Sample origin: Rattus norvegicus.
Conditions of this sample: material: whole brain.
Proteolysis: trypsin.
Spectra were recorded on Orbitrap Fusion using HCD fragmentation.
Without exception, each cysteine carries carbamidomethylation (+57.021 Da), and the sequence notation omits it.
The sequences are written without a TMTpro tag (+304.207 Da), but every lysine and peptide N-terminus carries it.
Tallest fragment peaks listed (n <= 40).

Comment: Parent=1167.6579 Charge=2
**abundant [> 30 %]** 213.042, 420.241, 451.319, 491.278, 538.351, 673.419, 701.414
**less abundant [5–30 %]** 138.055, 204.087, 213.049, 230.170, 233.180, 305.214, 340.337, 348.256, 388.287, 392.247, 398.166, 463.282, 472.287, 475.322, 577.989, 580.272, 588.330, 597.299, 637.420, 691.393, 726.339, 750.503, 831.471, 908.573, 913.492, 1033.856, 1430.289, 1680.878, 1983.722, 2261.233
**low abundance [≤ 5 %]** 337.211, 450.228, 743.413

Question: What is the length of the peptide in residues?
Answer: The peptide has 17 residues.

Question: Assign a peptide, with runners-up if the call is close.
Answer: DAPLPDGQSLQGTLVSK
Chance of being right: 99%

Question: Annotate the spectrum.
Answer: 305.214 is cleaved tag, 392.247 is a(1), 398.166 is internal-PDGQ, 420.241 is b(1), 451.319 is y(1), 463.282 is a(2), 491.278 is b(2), 538.351 is y(2), 588.330 is b(3), 637.420 is y(3), 673.419 is a(4), 701.414 is b(4), 750.503 is y(4), 908.573 is y(6), 913.492 is b(6), 1680.878 is b(14)-17

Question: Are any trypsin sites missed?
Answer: Count: 0.

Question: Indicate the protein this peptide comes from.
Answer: Mediator of RNA polymerase II transcription subunit 1 (Med1, D3ZRN2), residues 380 to 396.